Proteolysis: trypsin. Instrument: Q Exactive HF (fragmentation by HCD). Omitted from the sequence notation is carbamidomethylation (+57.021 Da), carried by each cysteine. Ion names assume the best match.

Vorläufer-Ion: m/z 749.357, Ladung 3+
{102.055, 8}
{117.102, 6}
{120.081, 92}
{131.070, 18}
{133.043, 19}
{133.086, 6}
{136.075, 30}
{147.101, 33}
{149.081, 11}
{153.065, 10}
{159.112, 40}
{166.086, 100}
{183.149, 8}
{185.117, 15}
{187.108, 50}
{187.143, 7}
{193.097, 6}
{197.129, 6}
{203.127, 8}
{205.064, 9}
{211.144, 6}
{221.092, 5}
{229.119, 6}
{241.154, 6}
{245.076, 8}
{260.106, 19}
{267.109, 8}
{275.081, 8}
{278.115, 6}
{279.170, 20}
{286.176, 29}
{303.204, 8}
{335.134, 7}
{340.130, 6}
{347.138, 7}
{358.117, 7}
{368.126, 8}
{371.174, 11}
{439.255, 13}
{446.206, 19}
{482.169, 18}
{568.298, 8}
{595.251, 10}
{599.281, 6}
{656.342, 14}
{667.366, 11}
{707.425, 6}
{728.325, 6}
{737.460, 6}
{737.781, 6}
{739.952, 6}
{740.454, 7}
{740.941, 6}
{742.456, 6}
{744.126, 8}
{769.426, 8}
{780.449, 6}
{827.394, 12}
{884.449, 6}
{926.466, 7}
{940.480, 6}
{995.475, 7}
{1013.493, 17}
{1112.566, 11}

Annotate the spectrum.
166.086 y1 +F, 279.170 y2 +I, 187.108 b2 +SV, 286.176 b3 +V, 446.206 b4 +C, 656.342 b6 +PI, 769.426 b7 +L, 884.449 b8 +D, 1013.493 b9 +E, 1112.566 b10 +V, 995.475 b9-H2O, 159.112 a2, 183.149 int. PI-CO, 193.097 int. GY-CO, 205.064 int. M(+15.99)G, 211.144 int. PI, 221.092 int. GY, 229.119 int. LD, 245.076 int. DE, 260.106 int. VC, 275.081 int. NC, 278.115 int. YN, 335.134 int. GYN, 368.126 int. M(+15.99)GY, 371.174 int. CPI, 439.255 int. PILD, 482.169 int. M(+15.99)GYN, 568.298 int. PILDE, 667.366 int. PILDEV, 102.055 imm. E, 120.081 imm. F, 133.043 imm. C(cam), 136.075 imm. Y

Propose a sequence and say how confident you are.
SVVCPILDEVIM(+15.99)GYNCTIF (confident)

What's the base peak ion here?
That's y1 at m/z 166.086, in other words the last residue (F), charge 1+.